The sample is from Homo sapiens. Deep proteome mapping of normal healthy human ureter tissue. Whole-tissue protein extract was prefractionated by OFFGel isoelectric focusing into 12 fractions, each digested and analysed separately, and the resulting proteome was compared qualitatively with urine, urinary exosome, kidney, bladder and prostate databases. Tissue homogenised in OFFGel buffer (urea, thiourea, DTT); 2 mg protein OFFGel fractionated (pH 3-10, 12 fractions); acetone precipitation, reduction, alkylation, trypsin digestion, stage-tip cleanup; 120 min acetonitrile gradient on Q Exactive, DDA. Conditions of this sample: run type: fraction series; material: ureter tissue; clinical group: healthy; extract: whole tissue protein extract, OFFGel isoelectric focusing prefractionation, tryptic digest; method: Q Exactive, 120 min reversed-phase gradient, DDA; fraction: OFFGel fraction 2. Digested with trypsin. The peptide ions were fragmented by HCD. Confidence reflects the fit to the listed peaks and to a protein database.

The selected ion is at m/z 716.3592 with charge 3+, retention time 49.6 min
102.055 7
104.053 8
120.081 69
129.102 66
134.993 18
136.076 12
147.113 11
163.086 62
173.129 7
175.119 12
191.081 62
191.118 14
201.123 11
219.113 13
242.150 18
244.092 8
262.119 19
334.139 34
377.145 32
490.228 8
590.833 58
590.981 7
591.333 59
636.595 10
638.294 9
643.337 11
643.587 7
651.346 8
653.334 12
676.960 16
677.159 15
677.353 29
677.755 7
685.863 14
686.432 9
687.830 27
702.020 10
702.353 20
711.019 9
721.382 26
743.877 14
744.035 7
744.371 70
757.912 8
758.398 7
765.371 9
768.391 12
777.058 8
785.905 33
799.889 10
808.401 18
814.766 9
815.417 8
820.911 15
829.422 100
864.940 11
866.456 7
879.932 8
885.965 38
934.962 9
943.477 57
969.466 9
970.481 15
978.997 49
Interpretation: [+43.0058]-FADLSEAANRNNDALRQAK [99%]
Error: +2.0 ppm
Share of listed intensity explained: 54%
Backbone bonds with an ion: 9 of 18
Source protein: Vimentin (VIM, P08670)
Location: 295-313
Taxon: Homo sapiens
Identified fragments:
- immonium E, 102.055
- immonium F, 120.081
- y1-H2O, 129.102
- y1, 147.113
- a1, 163.086
- b1, 191.081
- y2-NH3, 201.123
- b2, 262.119
- b3, 377.145
- b4, 490.228
- y16+++, 590.981
- y12-NH3++, 677.353
- y12++, 685.863
- y6, 686.432
- y13++, 721.382
- y14++, 785.905
- y15-NH3++, 820.911
- y15++, 829.422
- y16++, 885.965
- y17-NH3++, 934.962
- y17++, 943.477
- y18-NH3++, 970.481
- y18++, 978.997